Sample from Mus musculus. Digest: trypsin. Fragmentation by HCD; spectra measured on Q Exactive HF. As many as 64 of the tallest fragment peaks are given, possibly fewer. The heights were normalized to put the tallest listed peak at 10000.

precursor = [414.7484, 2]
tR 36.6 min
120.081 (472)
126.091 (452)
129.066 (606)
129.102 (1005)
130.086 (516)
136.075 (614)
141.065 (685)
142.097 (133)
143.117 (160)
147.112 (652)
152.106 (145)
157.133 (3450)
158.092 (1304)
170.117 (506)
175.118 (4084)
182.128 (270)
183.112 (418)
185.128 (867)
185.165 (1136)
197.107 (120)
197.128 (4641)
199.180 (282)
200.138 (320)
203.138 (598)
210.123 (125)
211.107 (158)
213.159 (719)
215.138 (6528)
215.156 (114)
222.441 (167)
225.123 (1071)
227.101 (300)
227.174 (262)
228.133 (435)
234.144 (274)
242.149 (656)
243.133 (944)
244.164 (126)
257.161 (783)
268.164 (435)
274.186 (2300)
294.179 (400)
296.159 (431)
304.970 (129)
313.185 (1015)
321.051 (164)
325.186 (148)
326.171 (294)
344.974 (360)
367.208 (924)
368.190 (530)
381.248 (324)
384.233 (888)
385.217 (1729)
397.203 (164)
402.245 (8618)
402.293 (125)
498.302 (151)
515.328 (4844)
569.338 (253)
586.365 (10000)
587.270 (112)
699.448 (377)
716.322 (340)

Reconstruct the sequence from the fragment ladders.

The precursor at m/z 414.7484 with charge 2+ has a neutral mass of 827.482 Da.

Take water plus a proton (19.018) as the start and read the y series from the C-terminus:
y1 175.118: +156.100 = R
y2 274.186: +99.068 = V
y3 402.245: +128.059 = Q
y4 515.328: +113.083 = L/I
y5 586.365: +71.037 = A
y6 699.448: +113.083 = L/I
Step from the final y ion to the whole peptide (MH+): 129.04 = E

The peptide ELAIQVR is the match, with a theoretical mass of 827.487 Da. The ladders do not distinguish L from I.

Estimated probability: 0.99
Fragment ions: 157.133 is int(LA-CO); 158.092 is y1-NH3+; 175.118 is y1+; 185.128 is int(LA); 200.138 is int(QV-CO); 215.138 is a2+; 225.123 is b2-H2O+; 228.133 is int(QV); 242.149 is int(IQ); 243.133 is b2+; 257.161 is y2-NH3+; 274.186 is y2+; 296.159 is b3-H2O+; 313.185 is int(AIQ); 384.233 is y3-H2O+; 385.217 is y3-NH3+; 402.245 is y3+; 498.302 is y4-NH3+; 515.328 is y4+; 569.338 is y5-NH3+; 586.365 is y5+; 699.448 is y6+